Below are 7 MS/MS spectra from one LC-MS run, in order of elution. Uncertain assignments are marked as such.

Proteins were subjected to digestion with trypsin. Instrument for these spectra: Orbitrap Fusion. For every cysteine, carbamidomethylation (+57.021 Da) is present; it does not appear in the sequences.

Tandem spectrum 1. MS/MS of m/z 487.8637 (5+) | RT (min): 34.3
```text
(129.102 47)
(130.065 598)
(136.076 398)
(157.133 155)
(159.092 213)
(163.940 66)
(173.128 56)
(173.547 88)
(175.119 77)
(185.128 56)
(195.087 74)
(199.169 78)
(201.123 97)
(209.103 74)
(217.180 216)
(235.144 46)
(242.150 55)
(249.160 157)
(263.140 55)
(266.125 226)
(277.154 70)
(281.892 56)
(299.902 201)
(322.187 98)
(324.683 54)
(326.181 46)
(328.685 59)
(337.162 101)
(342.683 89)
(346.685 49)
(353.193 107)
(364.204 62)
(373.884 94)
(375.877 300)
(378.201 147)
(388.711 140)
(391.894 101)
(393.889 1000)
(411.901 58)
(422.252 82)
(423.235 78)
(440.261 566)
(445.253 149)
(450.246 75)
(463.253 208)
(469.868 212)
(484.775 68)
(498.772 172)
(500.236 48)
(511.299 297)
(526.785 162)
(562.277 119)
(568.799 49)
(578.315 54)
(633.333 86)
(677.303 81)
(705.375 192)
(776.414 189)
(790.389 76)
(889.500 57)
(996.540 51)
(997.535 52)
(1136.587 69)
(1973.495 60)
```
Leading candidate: LAHQPHALGAWTVYLAGHAPPAR at M+1 (almost certain)
Formula: C113H168N34O27 | Calculated mass: 2433.2818 Da
Matched peaks: y1+ (175.119), y4+ (440.261), y5+ (511.299), y6++ (324.683), y7+ (705.375), y7++ (353.193), y8+ (776.414), y8++ (388.711), y9+ (889.500), y9++ (445.253), y10++ (526.785), b2+ (185.128), b3+ (322.187), b4+ (450.246), b6++ (342.683), b7++ (378.201), b9++ (463.253), b10+ (996.540), b10++ (498.772), y3-NH3+ (326.181), y4-H2O+ (422.252), y4-NH3+ (423.235), b12-H2O++ (633.333), a2+ (157.133), int(TV-CO) (173.128), int(GH) (195.087), int(TV) (201.123), int(AH) (209.103), int(VY-CO) (235.144), int(ALG) (242.150), int(YL-CO) (249.160), int(VY) (263.140), int(HQ) (266.125), int(YL) (277.154), int(AHQ) (337.162), int(HQPH) (500.236), immonium Y (136.076), immonium W (159.092), b10+ M+1 (997.535)

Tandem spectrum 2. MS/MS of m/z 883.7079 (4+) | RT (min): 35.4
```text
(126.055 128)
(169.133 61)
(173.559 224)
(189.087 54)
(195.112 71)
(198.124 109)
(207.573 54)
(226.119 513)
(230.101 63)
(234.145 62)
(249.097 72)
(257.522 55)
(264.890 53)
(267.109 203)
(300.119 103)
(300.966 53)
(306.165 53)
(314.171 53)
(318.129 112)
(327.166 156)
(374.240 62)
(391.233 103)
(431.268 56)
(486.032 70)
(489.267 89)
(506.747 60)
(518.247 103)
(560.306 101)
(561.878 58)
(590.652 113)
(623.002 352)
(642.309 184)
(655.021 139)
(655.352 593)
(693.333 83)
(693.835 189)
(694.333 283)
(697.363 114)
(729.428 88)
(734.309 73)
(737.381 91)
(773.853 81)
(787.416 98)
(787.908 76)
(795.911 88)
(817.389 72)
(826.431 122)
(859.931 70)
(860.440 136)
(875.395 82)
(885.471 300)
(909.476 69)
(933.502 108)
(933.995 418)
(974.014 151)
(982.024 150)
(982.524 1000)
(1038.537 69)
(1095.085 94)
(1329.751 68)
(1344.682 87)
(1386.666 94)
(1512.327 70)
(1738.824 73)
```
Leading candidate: TSELSPQTSVELAPQPPPVTGPIGSGVAHHAN[Deamidated]QVK (highly likely)
Formula: C154H247N43O52 | Calculated mass: 3530.8005 Da
Matched peaks: y3+ (374.240), y4+ (489.267), y5+ (560.306), y6+ (697.363), y16++ (787.416), y18++ (885.471), y18+++ (590.652), y19++ (933.995), y19+++ (623.002), y20++ (982.524), y20+++ (655.352), y22++ (1095.085), b2+ (189.087), b3+ (318.129), b5+ (518.247), y7-NH3+ (817.389), y20-NH3++ (974.014), b3-H2O+ (300.119), int(PP) (195.112), int(PQ-CO) (198.124), int(PQ) (226.119), int(ELA) (314.171), int(PQT) (327.166), int(PPPV) (391.233), int(PQTSVE) (642.309)

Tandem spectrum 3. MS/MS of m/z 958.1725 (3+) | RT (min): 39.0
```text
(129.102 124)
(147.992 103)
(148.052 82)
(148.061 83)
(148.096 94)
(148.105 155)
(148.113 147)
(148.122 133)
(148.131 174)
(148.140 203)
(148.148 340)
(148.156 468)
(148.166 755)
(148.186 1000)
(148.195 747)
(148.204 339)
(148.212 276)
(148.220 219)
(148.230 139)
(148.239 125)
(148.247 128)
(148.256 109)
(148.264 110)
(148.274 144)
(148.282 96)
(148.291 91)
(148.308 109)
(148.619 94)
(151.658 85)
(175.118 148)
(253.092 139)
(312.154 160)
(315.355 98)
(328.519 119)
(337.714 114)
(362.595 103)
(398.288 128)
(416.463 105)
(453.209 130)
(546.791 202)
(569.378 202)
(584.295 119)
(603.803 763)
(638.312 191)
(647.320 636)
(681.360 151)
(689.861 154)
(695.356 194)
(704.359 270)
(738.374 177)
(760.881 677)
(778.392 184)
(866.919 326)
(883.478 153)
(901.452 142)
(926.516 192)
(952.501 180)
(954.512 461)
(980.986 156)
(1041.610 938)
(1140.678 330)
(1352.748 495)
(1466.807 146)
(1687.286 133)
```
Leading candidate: TGR[Methyl]GGLAGGAAAHDSLNPDVPEFVPLALR (less likely)
Matched peaks: y1+ (175.118), y5+ (569.378), y9+ (1041.610), y10+ (1140.678), y12+ (1352.748), y13+ (1466.807), b11+ (883.478), b12+ (954.512), b14++ (603.803), b15++ (647.320), b17++ (760.881), b19++ (866.919), b15-H2O++ (638.312), a12+ (926.516), p-NH3+++ (952.501), int(PDV) (312.154), int(HDSL) (453.209)

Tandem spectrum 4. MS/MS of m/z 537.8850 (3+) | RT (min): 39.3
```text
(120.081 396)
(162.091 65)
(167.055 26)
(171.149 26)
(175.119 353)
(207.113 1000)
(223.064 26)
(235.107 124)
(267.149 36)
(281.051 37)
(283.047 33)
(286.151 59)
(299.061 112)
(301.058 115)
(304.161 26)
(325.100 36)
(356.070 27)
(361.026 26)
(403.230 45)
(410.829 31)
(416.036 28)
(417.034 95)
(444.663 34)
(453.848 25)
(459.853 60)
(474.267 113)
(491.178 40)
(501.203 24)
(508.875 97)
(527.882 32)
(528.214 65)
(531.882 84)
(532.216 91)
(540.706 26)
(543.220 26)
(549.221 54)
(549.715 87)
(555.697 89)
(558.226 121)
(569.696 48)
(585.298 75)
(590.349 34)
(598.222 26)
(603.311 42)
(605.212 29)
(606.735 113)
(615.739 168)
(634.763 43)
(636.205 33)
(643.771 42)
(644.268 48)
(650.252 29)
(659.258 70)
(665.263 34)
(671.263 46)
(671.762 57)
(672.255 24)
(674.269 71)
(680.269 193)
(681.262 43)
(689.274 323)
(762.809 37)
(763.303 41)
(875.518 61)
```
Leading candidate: SFFDNISCEAVER with a calcium ion in place of two protons (+37.947 Da); the site is not settled (highly likely)
Matched peaks: y1+ (175.119), y2+ (304.161), y3+ (403.230), y4+ (474.267), y7++ (444.663), y8++ (501.203), y9++ (558.226), y10++ (615.739), y10+++ (410.829), y11++ (689.274), y11+++ (459.853), y12++ (762.809), y12+++ (508.875), b2+ (235.107), y2-H2O+ (286.151), y9-H2O++ (549.221), y9-NH3++ (549.715), y10-H2O++ (606.735), y11-H2O++ (680.269), a2+ (207.113), p-H2O+++ (531.882), immonium F (120.081), p-H2O+++ M+1 (532.216)

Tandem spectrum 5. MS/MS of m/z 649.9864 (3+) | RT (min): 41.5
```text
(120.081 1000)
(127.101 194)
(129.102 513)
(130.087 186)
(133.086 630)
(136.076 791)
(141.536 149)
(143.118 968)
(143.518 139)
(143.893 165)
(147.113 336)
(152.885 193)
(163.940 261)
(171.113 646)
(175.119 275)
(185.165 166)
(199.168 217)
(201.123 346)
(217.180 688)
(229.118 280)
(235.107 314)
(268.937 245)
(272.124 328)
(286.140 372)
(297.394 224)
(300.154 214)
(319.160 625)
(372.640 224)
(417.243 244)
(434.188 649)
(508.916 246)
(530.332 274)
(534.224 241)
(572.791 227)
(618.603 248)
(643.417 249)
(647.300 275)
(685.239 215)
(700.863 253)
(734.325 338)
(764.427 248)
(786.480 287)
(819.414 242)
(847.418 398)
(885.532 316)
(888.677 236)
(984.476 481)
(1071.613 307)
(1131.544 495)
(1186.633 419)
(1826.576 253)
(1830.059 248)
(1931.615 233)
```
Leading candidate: VADFDGVLFHISNVN[Deamidated]GDK (almost certain)
Formula: C87H130N22O29 | Calculated mass: 1946.9374 Da
Matched peaks: y1+ (147.113), y3+ (319.160), y4+ (434.188), y6+ (647.300), y7+ (734.325), y8+ (847.418), y9+ (984.476), y10+ (1131.544), y13++ (700.863), b2+ (171.113), b3+ (286.140), y1-H2O+ (129.102), y1-NH3+ (130.087), a2+ (143.118), int(DGV) (272.124), immonium F (120.081)

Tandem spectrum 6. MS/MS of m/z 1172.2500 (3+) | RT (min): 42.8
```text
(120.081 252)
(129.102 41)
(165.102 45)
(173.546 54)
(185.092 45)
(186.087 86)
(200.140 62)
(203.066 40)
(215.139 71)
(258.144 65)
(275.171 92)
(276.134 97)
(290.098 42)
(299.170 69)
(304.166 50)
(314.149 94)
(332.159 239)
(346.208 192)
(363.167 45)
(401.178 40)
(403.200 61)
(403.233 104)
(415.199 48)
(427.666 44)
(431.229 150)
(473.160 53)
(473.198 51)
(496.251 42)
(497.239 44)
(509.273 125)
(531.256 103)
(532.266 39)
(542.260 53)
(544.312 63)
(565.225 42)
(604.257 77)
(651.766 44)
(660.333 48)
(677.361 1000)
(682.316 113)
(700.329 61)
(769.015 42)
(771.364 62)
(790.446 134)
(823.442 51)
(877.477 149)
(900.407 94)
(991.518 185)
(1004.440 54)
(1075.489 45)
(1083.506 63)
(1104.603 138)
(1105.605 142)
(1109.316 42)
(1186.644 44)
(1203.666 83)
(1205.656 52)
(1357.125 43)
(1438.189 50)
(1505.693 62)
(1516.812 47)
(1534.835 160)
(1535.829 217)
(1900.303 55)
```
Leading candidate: ELGQSNAAESLSSDSNIFQPSFVLNSLPAYAQK at M+2 (highly likely)
Formula: C154H238N40O54 | Calculated mass: 3511.7107 Da
Matched peaks: y2+ (275.171), y3+ (346.208), y4+ (509.273), y6+ (677.361), y7+ (790.446), y8+ (877.477), y9+ (991.518), y10+ (1104.603), y11+ (1203.666), y14+ (1534.835), b7+ (700.329), b8+ (771.364), b9+ (900.407), y1-H2O+ (129.102), y2-NH3+ (258.144), y6-NH3+ (660.333), y11-NH3+ (1186.644), y14-H2O+ (1516.812), b5-H2O+ (497.239), b7-H2O+ (682.316), a2+ (215.139), int(PS) (185.092), int(GQ) (186.087), int(SD) (203.066), int(FQ) (276.134), int(SSD) (290.098), int(LGQ) (299.170), int(PSF-H2O) (314.149), int(PSF) (332.159), int(YAQ) (363.167), int(QSNA) (401.178), int(PAYA) (403.200), int(PSFV) (431.229), int(PAYAQ) (531.256), int(PSFVL) (544.312), immonium F (120.081), y10+ M+1 (1105.605), y14+ M+1 (1535.829)

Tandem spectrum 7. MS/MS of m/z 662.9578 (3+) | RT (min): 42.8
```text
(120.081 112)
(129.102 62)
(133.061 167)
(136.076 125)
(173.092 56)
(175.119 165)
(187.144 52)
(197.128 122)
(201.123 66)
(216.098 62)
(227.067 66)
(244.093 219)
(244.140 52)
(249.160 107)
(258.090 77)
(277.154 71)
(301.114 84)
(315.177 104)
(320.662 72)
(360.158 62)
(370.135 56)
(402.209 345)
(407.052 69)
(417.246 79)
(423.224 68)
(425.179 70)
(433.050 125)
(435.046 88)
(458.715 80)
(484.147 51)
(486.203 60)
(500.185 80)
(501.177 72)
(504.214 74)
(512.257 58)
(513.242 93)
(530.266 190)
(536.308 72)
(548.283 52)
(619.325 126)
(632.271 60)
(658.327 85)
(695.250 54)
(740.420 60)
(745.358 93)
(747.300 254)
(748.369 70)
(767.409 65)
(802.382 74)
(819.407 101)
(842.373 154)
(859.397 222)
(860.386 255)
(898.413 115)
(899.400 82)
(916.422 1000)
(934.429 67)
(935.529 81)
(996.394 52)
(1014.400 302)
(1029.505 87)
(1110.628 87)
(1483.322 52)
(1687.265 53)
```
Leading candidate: DQGSMLDLIGGGSQQSAS[Phospho]R (highly likely)
Formula: C75H128N25O34PS | Calculated mass: 1985.8514 Da
Matched peaks: y1+ (175.119), y4+ (500.185), y10+ (1014.400), b2+ (244.093), b3+ (301.114), b6+ (632.271), b7+ (747.300), b8+ (860.386), y2-H3PO4+ (244.140), y3-H3PO4+ (315.177), y4-H3PO4+ (402.209), y5-H3PO4+ (530.266), y6-H3PO4+ (658.327), y7-H3PO4+ (745.358), y8-H3PO4+ (802.382), y9-H3PO4+ (859.397), y10-H3PO4+ (916.422), y10-H2O+ (996.394), y10-H3PO4++ (458.715), y11-H3PO4+ (1029.505), b2-NH3+ (227.067), b4-H2O+ (370.135), b5-H2O+ (501.177), b8-H2O+ (842.373), a2+ (216.098), int(MLD) (360.158)